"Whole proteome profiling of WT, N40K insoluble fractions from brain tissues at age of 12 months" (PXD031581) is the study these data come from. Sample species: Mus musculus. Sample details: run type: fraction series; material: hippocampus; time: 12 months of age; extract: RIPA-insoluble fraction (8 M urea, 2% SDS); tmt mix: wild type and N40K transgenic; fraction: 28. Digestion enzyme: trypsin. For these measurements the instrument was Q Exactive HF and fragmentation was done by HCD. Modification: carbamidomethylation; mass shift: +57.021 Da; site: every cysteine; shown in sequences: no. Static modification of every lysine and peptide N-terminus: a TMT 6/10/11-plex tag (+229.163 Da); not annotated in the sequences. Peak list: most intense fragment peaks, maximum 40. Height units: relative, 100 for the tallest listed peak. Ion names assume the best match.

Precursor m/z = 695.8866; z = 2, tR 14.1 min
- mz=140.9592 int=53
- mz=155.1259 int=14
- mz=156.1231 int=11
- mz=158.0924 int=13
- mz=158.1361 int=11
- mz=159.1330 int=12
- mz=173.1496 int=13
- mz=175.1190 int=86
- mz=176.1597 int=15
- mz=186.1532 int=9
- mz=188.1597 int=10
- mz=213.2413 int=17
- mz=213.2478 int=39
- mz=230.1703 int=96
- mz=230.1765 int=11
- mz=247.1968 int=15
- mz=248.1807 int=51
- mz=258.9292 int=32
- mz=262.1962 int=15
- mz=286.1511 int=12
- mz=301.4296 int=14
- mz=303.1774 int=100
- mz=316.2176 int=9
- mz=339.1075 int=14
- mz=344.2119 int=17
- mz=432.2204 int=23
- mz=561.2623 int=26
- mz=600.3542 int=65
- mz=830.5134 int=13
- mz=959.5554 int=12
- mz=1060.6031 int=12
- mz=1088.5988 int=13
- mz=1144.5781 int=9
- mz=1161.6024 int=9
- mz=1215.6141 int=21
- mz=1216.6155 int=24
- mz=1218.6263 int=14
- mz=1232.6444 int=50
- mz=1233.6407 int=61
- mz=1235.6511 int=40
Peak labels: y1 +R (175.1190); y2 +Q (303.1774); y3 +E (432.2204); y4 +E (561.2623); b1 +N (344.2119); b3 +KE (830.5134); b4 +E (959.5554); b5 +E (1088.5988); y1-NH3 (158.0924); y2-NH3 (286.1511); a1 (316.2176); a5 (1060.6031); intact tag (230.1703)
Best hit: NKEEEQR (near certain, 98%)
Calculated mass: 1389.7618 Da; Intensity explained: 40%; Cleavages seen: 5 of 6; Protein: Optic atrophy 3 protein homolog (Opa3, Q505D7); Measured neutral mass: 1389.759 Da